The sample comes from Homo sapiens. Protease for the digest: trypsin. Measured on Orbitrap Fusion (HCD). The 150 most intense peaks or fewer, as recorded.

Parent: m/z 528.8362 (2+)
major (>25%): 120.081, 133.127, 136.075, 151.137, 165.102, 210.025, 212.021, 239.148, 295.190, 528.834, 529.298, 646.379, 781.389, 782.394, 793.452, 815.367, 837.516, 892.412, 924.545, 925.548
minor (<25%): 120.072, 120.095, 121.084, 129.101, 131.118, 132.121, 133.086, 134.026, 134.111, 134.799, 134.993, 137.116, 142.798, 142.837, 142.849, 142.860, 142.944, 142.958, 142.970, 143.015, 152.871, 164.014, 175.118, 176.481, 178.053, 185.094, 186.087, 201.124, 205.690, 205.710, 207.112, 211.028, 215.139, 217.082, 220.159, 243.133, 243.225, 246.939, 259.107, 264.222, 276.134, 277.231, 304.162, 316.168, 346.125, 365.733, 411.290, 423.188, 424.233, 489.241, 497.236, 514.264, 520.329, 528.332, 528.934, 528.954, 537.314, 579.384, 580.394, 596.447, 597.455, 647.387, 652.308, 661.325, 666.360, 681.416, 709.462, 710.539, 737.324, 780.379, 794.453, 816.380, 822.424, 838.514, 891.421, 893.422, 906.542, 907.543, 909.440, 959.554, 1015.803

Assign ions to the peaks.
m/z 120.081: imm(F)
m/z 924.545: y9
m/z 528.834: parent^2
m/z 133.127: y1-H2O
m/z 837.516: y8
m/z 925.548: y9 M+1
m/z 793.452: b8
m/z 646.379: b7
m/z 151.137: y1
m/z 264.222: y2
m/z 134.111: y1-NH3
m/z 906.542: b9
m/z 681.416: y6
m/z 838.514: y8 M+1
m/z 907.543: b9 M+1
m/z 411.290: y3
m/z 520.329: parent-NH3^2
m/z 647.387: b7 M+1
m/z 794.453: b8 M+1
m/z 121.084: imm(F) M+1
m/z 220.159: b2

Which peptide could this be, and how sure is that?
1. K(+4)SGVGNVFIK(+4) (99%)